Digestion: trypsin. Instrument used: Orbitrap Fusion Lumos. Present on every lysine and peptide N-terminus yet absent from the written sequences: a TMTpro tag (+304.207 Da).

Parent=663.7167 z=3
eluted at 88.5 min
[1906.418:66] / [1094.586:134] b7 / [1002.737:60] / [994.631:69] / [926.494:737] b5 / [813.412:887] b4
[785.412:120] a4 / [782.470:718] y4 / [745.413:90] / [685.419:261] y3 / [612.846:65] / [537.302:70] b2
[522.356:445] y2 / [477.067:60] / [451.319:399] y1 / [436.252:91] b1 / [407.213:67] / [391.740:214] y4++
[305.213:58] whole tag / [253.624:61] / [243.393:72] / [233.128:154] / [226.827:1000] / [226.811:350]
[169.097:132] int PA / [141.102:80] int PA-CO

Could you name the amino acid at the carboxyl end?
Lysine, K.

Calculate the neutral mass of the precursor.
Mass (neutral) 1988.128 Da, computed as (m/z − 1.00728) × 3.

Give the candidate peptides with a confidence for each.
{"MTFELPALPYAK": 0.99}